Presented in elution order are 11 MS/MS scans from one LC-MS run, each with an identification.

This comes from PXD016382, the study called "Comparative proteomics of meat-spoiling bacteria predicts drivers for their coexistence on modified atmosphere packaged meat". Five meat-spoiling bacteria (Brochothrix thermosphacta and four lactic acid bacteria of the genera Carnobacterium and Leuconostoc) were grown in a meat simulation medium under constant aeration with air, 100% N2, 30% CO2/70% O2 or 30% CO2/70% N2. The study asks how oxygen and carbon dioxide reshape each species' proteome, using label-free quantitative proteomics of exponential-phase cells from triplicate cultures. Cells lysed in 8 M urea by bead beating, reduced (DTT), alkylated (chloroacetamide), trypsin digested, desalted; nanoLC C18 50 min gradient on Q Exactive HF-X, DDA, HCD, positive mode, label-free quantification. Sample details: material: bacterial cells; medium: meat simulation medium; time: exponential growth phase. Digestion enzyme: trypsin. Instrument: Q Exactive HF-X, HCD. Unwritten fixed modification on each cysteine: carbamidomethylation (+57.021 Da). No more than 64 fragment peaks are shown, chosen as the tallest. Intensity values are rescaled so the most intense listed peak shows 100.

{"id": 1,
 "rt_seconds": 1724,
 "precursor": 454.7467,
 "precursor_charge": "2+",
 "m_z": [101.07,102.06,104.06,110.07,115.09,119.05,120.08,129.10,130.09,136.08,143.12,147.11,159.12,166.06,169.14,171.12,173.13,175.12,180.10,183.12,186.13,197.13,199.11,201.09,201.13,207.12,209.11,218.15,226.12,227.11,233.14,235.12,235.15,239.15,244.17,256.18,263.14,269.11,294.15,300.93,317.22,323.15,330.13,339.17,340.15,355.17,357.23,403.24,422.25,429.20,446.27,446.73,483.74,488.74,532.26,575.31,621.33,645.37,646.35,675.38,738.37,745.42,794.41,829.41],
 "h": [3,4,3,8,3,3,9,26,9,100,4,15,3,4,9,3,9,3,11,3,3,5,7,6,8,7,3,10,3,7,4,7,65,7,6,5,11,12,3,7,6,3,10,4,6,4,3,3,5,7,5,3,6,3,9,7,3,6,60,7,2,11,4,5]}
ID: YVAEEVAK
How sure: 99%
Chemical formula: C41H65N9O14 | Matched intensity: 61% | Cleavages seen: 7 of 7 | Protein: TatD family deoxyribonuclease (CKN69_09080, A0A2R8A3G0) | Order not fixed by the main ion series: none
Matched peaks: Imm-E at 102.06 | y_1-H2O at 129.10 | y_1-NH3 at 130.09 | Imm-Y at 136.08 | internal VA-CO at 143.12 | y_1 at 147.11 | internal VA at 171.12 | internal AE at 201.09 | y_2-NH3 at 201.13 | y_2 at 218.15 | a_2 at 235.15 | b_2 at 263.14 | y_3 at 317.22 | internal AEE at 330.13 | internal VAEE at 429.20 | y_4 at 446.27 | y_5 at 575.31 | y_6 at 646.35 | y_7 at 745.42

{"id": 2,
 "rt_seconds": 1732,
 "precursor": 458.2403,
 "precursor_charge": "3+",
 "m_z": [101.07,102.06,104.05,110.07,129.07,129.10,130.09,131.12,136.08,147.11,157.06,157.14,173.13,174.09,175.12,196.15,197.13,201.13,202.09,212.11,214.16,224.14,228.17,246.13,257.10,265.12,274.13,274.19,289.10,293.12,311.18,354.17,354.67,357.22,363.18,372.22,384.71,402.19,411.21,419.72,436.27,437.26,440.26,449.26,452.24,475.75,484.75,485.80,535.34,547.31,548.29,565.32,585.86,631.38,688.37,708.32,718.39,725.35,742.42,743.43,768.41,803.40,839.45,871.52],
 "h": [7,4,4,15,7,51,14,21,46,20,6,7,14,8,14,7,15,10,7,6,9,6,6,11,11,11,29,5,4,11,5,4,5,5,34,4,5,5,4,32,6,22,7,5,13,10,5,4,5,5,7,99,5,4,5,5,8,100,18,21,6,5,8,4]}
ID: QLYEASSHPNVK
How sure: 90%
Chemical formula: C60H93N17O20 | Matched intensity: 28% | Cleavages seen: 4 of 11 | Order not fixed by the main ion series: Q1-Y3, S6-V11
Matched peaks: a_1 at 101.07 | Imm-E at 102.06 | Imm-H at 110.07 | y_1-H2O at 129.10 | y_1-NH3 at 130.09 | Imm-Y at 136.08 | y_1 at 147.11 | a_2 at 214.16 | b_2-H2O at 224.14 | y_2-H2O at 228.17 | internal PNV at 311.18 | y_7(2+) at 384.71 | y_4-NH3 at 440.26 | precursor-H2O(3+) at 452.24 | y_9-H2O(2+) at 475.75 | y_9(2+) at 484.75 | y_7 at 768.41 | y_8 at 839.45

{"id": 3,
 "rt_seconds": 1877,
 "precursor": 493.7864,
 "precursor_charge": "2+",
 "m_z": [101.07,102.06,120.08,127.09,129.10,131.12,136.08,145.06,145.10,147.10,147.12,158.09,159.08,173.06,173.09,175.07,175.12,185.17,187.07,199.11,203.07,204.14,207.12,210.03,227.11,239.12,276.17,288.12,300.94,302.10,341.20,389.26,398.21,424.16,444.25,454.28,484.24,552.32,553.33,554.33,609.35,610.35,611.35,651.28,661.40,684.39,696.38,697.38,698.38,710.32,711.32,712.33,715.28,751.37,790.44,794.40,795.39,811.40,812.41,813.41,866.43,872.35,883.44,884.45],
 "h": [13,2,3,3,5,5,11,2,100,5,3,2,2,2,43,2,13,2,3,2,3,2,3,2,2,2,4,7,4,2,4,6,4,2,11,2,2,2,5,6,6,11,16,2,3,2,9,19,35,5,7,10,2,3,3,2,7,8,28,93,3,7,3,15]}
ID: VPESAATAIK
How sure: 90%
Chemical formula: C43H75N11O15 | Matched intensity: 5% | Cleavages seen: 5 of 9 | Protein: Hydrolase (CKN69_06860, A0A7Z8CYS2) | Order not fixed by the main ion series: S4-A5, A6-I9
Matched peaks: Imm-E at 102.06 | y_1-H2O at 129.10 | y_1 at 147.12 | y_9(2+) at 444.25 | b_5 at 484.24 | y_7 at 661.40 | y_8 at 790.44
Apparently also in the isolation window: TADSGYLTR/2 at m/z 492.25, with b_2 at 173.09 | y_1 at 175.12 | y_2 at 276.17 | b_3 at 288.12 | y_3 at 389.26 | y_4 at 552.32 | y_5 at 609.35 | y_6 at 696.38 | y_7 at 811.40

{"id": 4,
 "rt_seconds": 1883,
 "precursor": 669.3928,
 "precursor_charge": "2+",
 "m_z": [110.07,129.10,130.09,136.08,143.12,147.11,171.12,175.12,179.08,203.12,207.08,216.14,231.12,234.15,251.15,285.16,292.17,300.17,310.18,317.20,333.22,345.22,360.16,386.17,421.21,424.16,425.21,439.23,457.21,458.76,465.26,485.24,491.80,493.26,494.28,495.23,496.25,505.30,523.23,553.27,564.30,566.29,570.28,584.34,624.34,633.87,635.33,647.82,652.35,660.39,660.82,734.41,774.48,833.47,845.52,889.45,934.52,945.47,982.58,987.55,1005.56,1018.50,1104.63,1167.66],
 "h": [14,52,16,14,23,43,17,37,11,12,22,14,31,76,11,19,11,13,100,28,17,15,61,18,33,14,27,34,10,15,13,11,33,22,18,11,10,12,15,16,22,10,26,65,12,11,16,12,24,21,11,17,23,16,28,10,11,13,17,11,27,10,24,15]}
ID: AVGGAHAAVVTAVSK
How sure: 99%
Chemical formula: C58H100N18O18 | Matched intensity: 51% | Cleavages seen: 13 of 14 | Protein: Alcohol dehydrogenase (adhP, A0A2R7ZZ46) | Order not fixed by the main ion series: none
Matched peaks: Imm-H at 110.07 | y_1-H2O at 129.10 | y_1-NH3 at 130.09 | a_2 at 143.12 | y_1 at 147.11 | b_2 at 171.12 | y_2-H2O at 216.14 | y_2 at 234.15 | b_4 at 285.16 | y_3 at 333.22 | b_11-H2O(2+) at 458.76 | a_6 at 465.26 | y_10(2+) at 491.80 | b_6 at 493.26 | b_12-H2O(2+) at 494.28 | y_5 at 505.30 | b_7 at 564.30 | y_13(2+) at 584.34 | y_14(2+) at 633.87 | b_8 at 635.33 | precursor-H2O(2+) at 660.39 | b_9 at 734.41 | y_8 at 774.48 | b_10 at 833.47 | y_9 at 845.52 | b_11 at 934.52 | y_10 at 982.58 | b_12-H2O at 987.55 | b_12 at 1005.56 | b_13 at 1104.63 | y_13 at 1167.66

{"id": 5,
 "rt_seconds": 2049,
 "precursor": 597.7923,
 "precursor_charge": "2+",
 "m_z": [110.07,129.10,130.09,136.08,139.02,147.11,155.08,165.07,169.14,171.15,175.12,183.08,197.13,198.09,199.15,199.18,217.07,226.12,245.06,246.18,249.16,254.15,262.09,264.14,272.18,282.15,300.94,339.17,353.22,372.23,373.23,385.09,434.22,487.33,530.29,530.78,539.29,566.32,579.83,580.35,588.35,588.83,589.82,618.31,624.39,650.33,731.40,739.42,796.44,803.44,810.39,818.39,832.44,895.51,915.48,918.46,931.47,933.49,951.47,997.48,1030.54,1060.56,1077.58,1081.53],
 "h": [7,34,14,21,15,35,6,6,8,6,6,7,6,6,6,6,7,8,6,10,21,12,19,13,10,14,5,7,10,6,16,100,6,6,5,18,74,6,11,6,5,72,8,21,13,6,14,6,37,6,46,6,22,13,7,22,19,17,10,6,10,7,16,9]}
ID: M[+15.9949]NTTINMTPR
How sure: 90%
Chemical formula: C47H83N15O17S2 | Matched intensity: 13% | Cleavages seen: 6 of 9 | Protein: ATP-dependent protease ATPase subunit HslU (hslU, A0AAW8RD43) | Order not fixed by the main ion series: M1-N2, N6-T8
Matched peaks: y_1 at 175.12 | b_2-CH4SO at 198.09 | b_2-NH3 at 245.06 | b_2 at 262.09 | y_2 at 272.18 | y_5 at 618.31 | y_6 at 731.40 | y_7 at 832.44 | y_8-H2O at 915.48 | y_8 at 933.49

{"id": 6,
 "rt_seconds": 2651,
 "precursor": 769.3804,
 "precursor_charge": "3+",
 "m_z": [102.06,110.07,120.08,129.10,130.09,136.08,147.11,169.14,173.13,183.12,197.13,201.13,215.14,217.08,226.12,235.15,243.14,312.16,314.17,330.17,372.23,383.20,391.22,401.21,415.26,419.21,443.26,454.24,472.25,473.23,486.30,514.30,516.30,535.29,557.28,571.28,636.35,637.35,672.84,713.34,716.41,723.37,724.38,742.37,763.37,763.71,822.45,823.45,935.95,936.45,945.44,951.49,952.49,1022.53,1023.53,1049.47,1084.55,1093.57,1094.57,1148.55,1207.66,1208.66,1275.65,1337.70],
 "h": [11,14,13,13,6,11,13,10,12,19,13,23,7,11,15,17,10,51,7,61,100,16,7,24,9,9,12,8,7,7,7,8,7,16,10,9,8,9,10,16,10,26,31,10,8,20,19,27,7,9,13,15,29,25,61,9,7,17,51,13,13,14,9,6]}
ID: QGIHPEYHPVVFM[+15.9949]DSTTGFK
How sure: 90%
Chemical formula: C105H152N26O31S | Matched intensity: 24% | Cleavages seen: 5 of 19 | Protein: Large ribosomal subunit protein bL31B (rpmE2, A0A2R7ZVL2) | Order not fixed by the main ion series: Q1-H4, P5-H8, P9-V10, F12-F19
Matched peaks: Imm-E at 102.06 | Imm-H at 110.07 | Imm-F at 120.08 | y_1-H2O at 129.10 | y_1-NH3 at 130.09 | Imm-Y at 136.08 | y_1 at 147.11 | y_6-NH3(2+) at 312.16 | b_4-NH3 at 419.21 | y_5-H2O at 535.29 | b_10-NH3(2+) at 571.28 | y_12(2+) at 672.84 | precursor-H2O(3+) at 763.37 | precursor-NH3(3+) at 763.71 | y_16(2+) at 935.95 | y_16(2+) isotope at 936.45 | b_8-NH3 at 945.44 | y_9 at 1049.47 | y_10-CH4SO at 1084.55 | y_10 at 1148.55
Apparently also in the isolation window: LSELAAEVSTYPQK/2 at m/z 768.42, with b_2 at 201.13 | b_3 at 330.17 | y_3 at 372.23 | b_4 at 443.26 | y_5 at 636.35 | y_6 at 723.37 | y_7 at 822.45 | y_8 at 951.49 | y_9 at 1022.53 | y_10 at 1093.57

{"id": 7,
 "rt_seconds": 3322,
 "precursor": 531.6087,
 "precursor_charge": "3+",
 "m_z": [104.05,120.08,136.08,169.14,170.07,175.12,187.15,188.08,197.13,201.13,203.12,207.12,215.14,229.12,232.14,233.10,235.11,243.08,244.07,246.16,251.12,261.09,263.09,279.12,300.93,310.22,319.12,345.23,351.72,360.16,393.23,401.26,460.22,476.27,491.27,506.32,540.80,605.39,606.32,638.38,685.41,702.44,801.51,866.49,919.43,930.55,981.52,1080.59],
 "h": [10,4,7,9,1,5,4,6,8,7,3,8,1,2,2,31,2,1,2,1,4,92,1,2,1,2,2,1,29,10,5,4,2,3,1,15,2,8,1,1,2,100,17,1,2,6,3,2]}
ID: AYFMVDDLNHLVR
How sure: 90%
Chemical formula: C72H109N19O20S | Matched intensity: 11% | Cleavages seen: 7 of 12 | Order not fixed by the main ion series: A1-Y2, D7-L8, N9-V12
Matched peaks: Imm-M at 104.05 | Imm-F at 120.08 | Imm-Y at 136.08 | y_1 at 175.12 | a_2 at 207.12 | b_2 at 235.11 | y_8(2+) at 491.27 | y_9(2+) at 540.80 | y_10(2+) at 606.32 | y_5 at 638.38 | y_7 at 866.49 | y_8 at 981.52 | y_9 at 1080.59
Apparently also in the isolation window: MEVPVIFAR/2 at m/z 531.30, with y_2 at 246.16 | b_2 at 261.09 | b_3 at 360.16 | y_3 at 393.23 | y_4 at 506.32 | y_5 at 605.39 | y_6 at 702.44 | y_7 at 801.51 | y_8 at 930.55

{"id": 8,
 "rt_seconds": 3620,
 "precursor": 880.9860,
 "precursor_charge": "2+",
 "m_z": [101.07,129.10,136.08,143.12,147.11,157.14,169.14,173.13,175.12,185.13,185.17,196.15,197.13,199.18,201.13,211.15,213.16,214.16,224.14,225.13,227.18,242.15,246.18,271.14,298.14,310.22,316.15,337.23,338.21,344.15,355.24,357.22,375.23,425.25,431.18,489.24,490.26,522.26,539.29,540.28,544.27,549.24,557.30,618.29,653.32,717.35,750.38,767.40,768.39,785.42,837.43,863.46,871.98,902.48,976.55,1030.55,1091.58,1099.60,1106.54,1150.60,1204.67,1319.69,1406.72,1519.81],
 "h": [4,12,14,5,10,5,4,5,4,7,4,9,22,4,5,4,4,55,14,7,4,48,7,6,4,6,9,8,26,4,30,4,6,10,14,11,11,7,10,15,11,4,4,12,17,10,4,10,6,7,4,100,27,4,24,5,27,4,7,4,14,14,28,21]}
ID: QLLSDLDIPIYDEVK
How sure: 99%
Chemical formula: C80H129N17O27 | Matched intensity: 84% | Cleavages seen: 12 of 14 | Order not fixed by the main ion series: Q1-L2, P9-I10
Matched peaks: a_1 at 101.07 | y_1-H2O at 129.10 | Imm-Y at 136.08 | y_1 at 147.11 | internal LS-CO at 173.13 | internal LL-CO at 199.18 | internal LS at 201.13 | internal IP at 211.15 | a_2 at 214.16 | b_2-H2O at 224.14 | b_2-NH3 at 225.13 | internal LL at 227.18 | b_2 at 242.15 | y_2 at 246.18 | internal LSD-H2O at 298.14 | internal LSD at 316.15 | b_3-H2O at 337.23 | b_3-NH3 at 338.21 | internal DLD at 344.15 | b_3 at 355.24 | y_3-H2O at 357.22 | y_3 at 375.23 | b_4-NH3 at 425.25 | internal SDLD at 431.18 | internal PIYD at 489.24 | y_4 at 490.26 | b_5-H2O at 539.29 | b_5-NH3 at 540.28 | b_5 at 557.30 | internal PIYDE at 618.29 | y_5 at 653.32 | internal PIYDEV at 717.35 | b_7-H2O at 767.40 | b_7-NH3 at 768.39 | b_7 at 785.42 | y_7 at 863.46 | precursor-H2O(2+) at 871.98 | y_8 at 976.55 | y_9 at 1091.58 | y_10 at 1204.67 | y_11 at 1319.69 | y_12 at 1406.72 | y_13 at 1519.81

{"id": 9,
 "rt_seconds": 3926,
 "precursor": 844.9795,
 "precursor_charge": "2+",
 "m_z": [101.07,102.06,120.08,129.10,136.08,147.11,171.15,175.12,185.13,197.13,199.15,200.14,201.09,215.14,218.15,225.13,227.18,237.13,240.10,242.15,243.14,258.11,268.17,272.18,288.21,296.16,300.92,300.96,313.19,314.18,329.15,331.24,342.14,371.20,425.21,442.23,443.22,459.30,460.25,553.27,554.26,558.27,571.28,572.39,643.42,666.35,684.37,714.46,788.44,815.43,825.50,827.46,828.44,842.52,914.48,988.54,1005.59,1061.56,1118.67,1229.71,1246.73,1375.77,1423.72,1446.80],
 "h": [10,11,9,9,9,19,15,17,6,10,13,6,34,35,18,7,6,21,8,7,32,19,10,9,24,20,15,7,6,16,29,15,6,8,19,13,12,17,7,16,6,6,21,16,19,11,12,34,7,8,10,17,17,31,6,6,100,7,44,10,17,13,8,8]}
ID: ELAEQIYQAALQLAK
How sure: 99%
Chemical formula: C76H125N19O24 | Matched intensity: 73% | Cleavages seen: 13 of 14 | Protein: DEAD-box ATP-dependent RNA helicase CshB (cshB, A0A2R8A1F1) | Order not fixed by the main ion series: E1-L2
Matched peaks: Imm-Q at 101.07 | a_1 at 102.06 | y_1-H2O at 129.10 | Imm-Y at 136.08 | y_1 at 147.11 | internal LA at 185.13 | y_2-H2O at 200.14 | internal AE at 201.09 | a_2 at 215.14 | y_2 at 218.15 | b_2-H2O at 225.13 | internal EQ-H2O at 240.10 | internal QI at 242.15 | b_2 at 243.14 | internal EQ at 258.11 | b_3-H2O at 296.16 | internal ALQ at 313.19 | b_3 at 314.18 | internal AEQ at 329.15 | y_3 at 331.24 | internal EQI at 371.20 | b_4-H2O at 425.21 | b_4 at 443.22 | y_4 at 459.30 | b_5-H2O at 553.27 | b_5 at 571.28 | y_5 at 572.39 | y_6 at 643.42 | b_6-H2O at 666.35 | b_6 at 684.37 | y_7 at 714.46 | y_8-NH3 at 825.50 | y_8 at 842.52 | y_9 at 1005.59 | y_10 at 1118.67 | y_11-NH3 at 1229.71 | y_11 at 1246.73 | y_12 at 1375.77 | y_13 at 1446.80

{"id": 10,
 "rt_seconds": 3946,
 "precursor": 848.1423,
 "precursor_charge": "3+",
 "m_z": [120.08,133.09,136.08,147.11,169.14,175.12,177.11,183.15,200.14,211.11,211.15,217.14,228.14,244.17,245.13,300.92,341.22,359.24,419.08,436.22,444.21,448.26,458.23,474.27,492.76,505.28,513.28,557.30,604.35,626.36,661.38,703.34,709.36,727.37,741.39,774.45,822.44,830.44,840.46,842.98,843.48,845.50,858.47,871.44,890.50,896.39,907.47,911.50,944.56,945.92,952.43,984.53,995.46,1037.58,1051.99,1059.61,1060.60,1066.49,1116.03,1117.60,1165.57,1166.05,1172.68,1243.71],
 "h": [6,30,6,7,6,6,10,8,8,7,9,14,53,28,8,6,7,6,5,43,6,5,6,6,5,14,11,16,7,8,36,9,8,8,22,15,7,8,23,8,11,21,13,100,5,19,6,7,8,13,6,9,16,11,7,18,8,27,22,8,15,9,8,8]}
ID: VDTQISTIPSGSLALDVALGVGGFPK
How sure: 99%
Chemical formula: C114H188N28O37 | Matched intensity: 32% | Cleavages seen: 15 of 25 | Protein: Protein RecA (recA, A0AAW8R8I8) | Order not fixed by the main ion series: V1-Q4, S6-I8, P9-L13, G23-F24
Matched peaks: Imm-F at 120.08 | y_1 at 147.11 | y_2 at 244.17 | internal VALG at 341.22 | b_4 at 444.21 | y_4 at 448.26 | internal DTQI at 458.23 | y_5 at 505.28 | b_5 at 557.30 | y_6 at 604.35 | y_7 at 661.38 | b_7-H2O at 727.37 | y_8 at 774.45 | b_8-H2O at 840.46 | y_18(2+) at 842.98 | y_18(2+) isotope at 843.48 | y_9 at 845.50 | b_8 at 858.47 | y_19-H2O(2+) at 890.50 | y_10 at 944.56 | y_11 at 1059.61 | y_12 at 1172.68 | y_13 at 1243.71

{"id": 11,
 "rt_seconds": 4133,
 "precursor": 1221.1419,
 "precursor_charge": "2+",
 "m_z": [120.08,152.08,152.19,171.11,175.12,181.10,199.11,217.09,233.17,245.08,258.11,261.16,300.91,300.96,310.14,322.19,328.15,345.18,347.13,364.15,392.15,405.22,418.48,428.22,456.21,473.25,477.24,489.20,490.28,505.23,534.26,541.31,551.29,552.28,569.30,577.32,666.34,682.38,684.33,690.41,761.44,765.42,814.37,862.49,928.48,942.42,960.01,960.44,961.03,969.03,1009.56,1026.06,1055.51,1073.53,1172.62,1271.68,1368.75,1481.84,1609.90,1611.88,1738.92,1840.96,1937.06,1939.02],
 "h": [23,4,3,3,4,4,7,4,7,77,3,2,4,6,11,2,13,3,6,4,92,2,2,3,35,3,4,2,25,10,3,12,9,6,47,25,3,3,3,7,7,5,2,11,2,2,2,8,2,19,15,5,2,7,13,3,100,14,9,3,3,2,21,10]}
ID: DEFIPTEQLPVYFTALSPAFR
How sure: 99%
Chemical formula: C116H169N25O33 | Matched intensity: 83% | Cleavages seen: 16 of 20 | Protein: Serine--tRNA ligase (serS, A0AAW8RA39) | Order not fixed by the main ion series: D1-E2, P5-E7, P18-A19
Matched peaks: Imm-F at 120.08 | internal PT-CO at 171.11 | y_1 at 175.12 | internal PT-H2O at 181.10 | internal PT at 199.11 | a_2 at 217.09 | internal FI-CO at 233.17 | b_2 at 245.08 | internal EQ at 258.11 | internal FI at 261.16 | internal PTE-H2O at 310.14 | y_2 at 322.19 | internal PTE at 328.15 | a_3 at 364.15 | b_3 at 392.15 | internal PTEQ at 456.21 | a_4 at 477.24 | y_4 at 490.28 | b_4 at 505.23 | internal PTEQL at 569.30 | y_5 at 577.32 | y_6 at 690.41 | y_7 at 761.44 | b_7-H2O at 814.37 | y_8 at 862.49 | b_8-H2O at 942.42 | y_17-H2O(2+) at 960.01 | b_8 at 960.44 | y_17(2+) at 969.03 | y_9 at 1009.56 | b_9-H2O at 1055.51 | b_9 at 1073.53 | y_10 at 1172.62 | y_11 at 1271.68 | y_12 at 1368.75 | y_13 at 1481.84 | y_14 at 1609.90